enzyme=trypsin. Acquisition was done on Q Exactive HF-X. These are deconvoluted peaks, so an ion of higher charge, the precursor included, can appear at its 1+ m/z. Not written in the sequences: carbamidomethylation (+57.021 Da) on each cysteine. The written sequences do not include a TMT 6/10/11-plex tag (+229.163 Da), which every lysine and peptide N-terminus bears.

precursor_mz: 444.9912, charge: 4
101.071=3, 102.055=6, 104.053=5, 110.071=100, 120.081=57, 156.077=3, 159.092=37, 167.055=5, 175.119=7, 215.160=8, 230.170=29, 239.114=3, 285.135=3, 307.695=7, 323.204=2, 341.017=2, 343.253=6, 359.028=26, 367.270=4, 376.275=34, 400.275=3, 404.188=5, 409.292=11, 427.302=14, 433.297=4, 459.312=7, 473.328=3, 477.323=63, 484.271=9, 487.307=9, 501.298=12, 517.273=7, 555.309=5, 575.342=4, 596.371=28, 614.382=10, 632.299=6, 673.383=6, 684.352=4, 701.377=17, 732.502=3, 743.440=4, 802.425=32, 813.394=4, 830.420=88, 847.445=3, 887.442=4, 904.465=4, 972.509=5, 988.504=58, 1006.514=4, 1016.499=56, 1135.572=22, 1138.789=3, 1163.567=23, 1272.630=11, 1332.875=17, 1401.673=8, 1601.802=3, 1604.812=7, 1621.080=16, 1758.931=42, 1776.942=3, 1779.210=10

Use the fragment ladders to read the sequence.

Precursor record: m/z 444.9912 | charge 4+ | neutral mass 1775.936 Da.

For the y series, read from the C-terminus and start from water plus a proton (19.018):
y1 376.275: +357.257 = K(+229.16)
y2 477.323: +101.048 = T
y3 614.382: +137.059 = H
Delta mass, final y ion to intact peptide (MH+): 1162.56 = a gap of unknown composition

Series: b; read from: N-terminus; start: a proton (1.007):
b2 501.298: +500.291 = maybe D + R, after taking off the terminal +229.16; order not shown
b4 701.377: +200.079 = maybe A + E; order not shown
b5 830.420: +129.043 = E
b6 1016.499: +186.079 = W
b7 1163.567: +147.068 = F
b9 1401.673: +238.106 = maybe H + T; order not shown
Delta (MH+ - H2O - last b): 357.26 = K(+229.16)

Together the steps give <gap 500.291><gap 200.079>EWFHTK, with each open stretch written as its mass.

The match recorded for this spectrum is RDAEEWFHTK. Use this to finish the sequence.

[TMT6plex]-RD accounts for the 500.291 gap (calc. 500.291).
AE accounts for the 200.079 gap (calc. 200.080).
The whole peptide comes to 1775.936 Da, against 1775.936 measured.

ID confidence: near certain, 99%
Matched peaks: imm E 102.055; imm H 110.071; imm F 120.081; imm W 159.092; cleaved tag 230.170; HT internal 239.114; FH internal 285.135; y3++ 307.695; y1 376.275; y2-H2O 459.312; y2 477.323; b2-NH3 484.271; b2 501.298; b3-NH3 555.309; y3-H2O 596.371; y3 614.382; a4 673.383; b4-NH3 684.352; b4 701.377; y4-H2O 743.440; a5 802.425; b5-NH3 813.394; b5 830.420; a6 988.504; b6 1016.499; a7 1135.572; b7 1163.567; b9 1401.673; precursor 1776.942